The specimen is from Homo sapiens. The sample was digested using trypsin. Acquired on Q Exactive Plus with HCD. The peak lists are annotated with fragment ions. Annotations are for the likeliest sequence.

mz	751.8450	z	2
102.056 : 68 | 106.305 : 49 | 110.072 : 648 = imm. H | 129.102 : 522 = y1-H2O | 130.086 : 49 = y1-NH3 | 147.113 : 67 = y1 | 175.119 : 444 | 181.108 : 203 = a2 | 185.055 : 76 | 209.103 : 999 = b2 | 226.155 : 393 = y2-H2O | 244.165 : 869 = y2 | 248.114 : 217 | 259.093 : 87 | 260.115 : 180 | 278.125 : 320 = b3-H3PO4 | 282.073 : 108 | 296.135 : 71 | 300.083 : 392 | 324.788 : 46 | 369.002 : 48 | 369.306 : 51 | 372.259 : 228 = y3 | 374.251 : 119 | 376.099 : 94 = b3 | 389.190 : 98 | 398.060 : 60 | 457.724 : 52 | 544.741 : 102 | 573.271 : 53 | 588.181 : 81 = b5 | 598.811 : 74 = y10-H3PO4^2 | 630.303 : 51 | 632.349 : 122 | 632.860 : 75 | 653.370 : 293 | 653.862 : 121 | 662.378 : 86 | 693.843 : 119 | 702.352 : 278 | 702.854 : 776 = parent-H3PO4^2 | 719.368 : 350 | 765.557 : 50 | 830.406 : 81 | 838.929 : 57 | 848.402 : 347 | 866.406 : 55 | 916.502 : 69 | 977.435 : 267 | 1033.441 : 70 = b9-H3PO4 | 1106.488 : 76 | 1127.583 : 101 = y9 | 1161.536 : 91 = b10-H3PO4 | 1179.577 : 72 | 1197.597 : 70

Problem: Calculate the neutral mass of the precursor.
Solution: 1501.675 Da, calculated as (m/z − 1.00728) × 2.

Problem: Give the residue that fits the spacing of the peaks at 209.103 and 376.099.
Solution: Gap: 166.996 | Match: serine (S) with phosphorylation | Residue mass: 166.998

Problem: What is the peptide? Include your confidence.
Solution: HAS(+79.97)PDKWNDKPK
Est. probability: 0.99

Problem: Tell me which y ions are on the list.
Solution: y1, y2, y3 and y9.